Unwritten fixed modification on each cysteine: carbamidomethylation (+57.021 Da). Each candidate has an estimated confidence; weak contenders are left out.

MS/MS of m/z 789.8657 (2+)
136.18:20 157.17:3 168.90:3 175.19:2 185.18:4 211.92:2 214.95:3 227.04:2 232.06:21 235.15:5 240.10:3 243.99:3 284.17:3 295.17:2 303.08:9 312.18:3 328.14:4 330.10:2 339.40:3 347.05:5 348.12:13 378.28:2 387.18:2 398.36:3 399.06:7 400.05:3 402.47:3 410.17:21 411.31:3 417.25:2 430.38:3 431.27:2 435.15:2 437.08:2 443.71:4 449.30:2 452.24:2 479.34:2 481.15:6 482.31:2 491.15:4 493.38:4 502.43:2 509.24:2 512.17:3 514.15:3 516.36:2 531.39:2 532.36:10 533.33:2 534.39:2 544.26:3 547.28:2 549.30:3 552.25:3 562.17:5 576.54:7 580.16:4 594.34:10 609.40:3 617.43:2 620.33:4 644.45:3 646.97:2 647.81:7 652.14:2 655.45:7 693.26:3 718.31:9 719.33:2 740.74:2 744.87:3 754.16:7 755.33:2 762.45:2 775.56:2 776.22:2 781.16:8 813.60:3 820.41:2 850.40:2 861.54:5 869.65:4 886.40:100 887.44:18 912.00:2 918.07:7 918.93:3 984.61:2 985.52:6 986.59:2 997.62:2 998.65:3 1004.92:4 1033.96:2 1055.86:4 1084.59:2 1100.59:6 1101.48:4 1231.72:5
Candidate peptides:
1. LAYMDVPAADNAN(+0.98)GR (favoured)
2. LAYMDVPAADN(+0.98)ANGR (outside chance)
Localization is not certain.
Fragment assignments (first sequence):
ion	m/z
y1	175.19
y2	232.06
y5	532.36
y7	718.31
y9	886.40
y10	985.52
y11	1100.59
y12	1231.72
b2	185.18
b3	348.12
b4	479.34
b5	594.34
b6	693.26
b8	861.54
imm(Y)	136.18
y5 M+1	533.33
y7 M+1	719.33
y9 M+1	887.44
y10 M+1	986.59
y11 M+1	1101.48

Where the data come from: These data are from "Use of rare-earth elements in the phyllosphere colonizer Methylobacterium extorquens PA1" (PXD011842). Sample species: Methylorubrum extorquens PA1. Sample details: strain: PA1; material: bacterial cells; setting: in planta (Arabidopsis thaliana phyllosphere). Proteolysis was carried out with trypsin. Tandem mass spectra were obtained on Orbitrap Fusion by means of HCD fragmentation. Low-resolution MS/MS; allow 0.5 m/z on fragment masses.